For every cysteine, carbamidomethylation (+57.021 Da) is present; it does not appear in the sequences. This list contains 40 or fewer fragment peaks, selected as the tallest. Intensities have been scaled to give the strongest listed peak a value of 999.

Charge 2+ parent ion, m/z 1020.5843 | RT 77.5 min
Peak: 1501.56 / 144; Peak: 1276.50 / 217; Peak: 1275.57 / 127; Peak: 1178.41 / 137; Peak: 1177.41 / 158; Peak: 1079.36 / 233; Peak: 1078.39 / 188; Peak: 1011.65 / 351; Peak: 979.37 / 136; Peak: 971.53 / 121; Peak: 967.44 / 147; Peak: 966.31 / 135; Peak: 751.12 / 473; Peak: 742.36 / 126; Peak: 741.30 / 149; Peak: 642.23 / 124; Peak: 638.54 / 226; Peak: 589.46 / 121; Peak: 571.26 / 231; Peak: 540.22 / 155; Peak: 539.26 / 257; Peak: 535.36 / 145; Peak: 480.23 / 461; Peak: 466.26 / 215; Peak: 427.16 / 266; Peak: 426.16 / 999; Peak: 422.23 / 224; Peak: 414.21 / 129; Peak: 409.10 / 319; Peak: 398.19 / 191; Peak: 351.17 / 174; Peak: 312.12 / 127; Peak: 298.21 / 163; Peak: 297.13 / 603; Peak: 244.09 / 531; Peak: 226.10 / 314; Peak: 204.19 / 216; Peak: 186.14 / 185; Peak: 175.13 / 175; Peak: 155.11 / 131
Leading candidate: LPVRPAVTALVSIQDAAYR
Posterior probability: 0.60
Other possibilities: another sequence or form - 0.40
Precursor neutral mass: 2039.154 Da
Peak identities: y(1) at 175.13 | y(3) at 409.10 | b(4) at 466.26 | y(4) at 480.23 | a(5) at 535.36 | parent-H2O++ at 1011.65

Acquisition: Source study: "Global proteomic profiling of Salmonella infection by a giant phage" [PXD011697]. Source species: Salmonella phage SPN3US. Experimental condition: material: cells; medium: M9CA medium with glucose. Proteins were proteolysed with trypsin. Mass spectrometer used: Orbitrap Fusion Lumos. Fragment m/z values are accurate only to about 0.5.